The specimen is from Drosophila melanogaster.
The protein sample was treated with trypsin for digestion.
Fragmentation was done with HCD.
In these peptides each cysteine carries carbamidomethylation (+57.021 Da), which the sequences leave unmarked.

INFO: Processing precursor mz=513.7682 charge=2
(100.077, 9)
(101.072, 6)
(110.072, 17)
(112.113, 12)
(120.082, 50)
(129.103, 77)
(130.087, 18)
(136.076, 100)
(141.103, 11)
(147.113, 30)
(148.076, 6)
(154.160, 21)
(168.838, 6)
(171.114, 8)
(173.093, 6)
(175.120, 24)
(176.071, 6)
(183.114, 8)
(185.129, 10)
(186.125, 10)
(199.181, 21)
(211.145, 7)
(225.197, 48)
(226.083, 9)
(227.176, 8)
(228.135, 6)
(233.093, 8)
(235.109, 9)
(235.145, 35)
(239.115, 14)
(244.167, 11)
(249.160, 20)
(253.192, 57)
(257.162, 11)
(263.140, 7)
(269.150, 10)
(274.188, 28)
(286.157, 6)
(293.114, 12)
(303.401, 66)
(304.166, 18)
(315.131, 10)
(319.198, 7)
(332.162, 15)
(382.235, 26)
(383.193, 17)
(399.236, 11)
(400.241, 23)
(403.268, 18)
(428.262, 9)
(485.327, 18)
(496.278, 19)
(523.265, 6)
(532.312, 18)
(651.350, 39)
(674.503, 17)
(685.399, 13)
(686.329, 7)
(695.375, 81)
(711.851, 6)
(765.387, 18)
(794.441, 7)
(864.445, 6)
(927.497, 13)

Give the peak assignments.
| m/z | ion |
|---|---|
| 147.113 | y1 +K |
| 403.268 | y4 +AGK |
| 532.312 | y5 +E |
| 695.375 | y6 +Y |
| 794.441 | y7 +V |
| 176.071 | b1 +[+27.9949]-F |
| 233.093 | b2 +G |
| 332.162 | b3 +V |
| 129.103 | y1-H2O |
| 130.087 | y1-NH3 |
| 148.076 | a1 |
| 304.166 | a3 |
| 257.162 | int(AGK) |
| 120.082 | F immonium |
| 136.076 | Y immonium |

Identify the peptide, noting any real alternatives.
[+27.9949]-FGVYEAGKK, probable, 85%; or none of these, unlikely, 15%

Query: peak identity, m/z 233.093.
m/z 233.093 is labelled b2, which refers to the first 2 residues (FG), charge 1+.

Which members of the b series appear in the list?
b1, b2 and b3.

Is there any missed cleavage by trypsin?
Missed cleavages: 1; C-terminal to K8.

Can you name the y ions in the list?
y1, y4, y5, y6 and y7.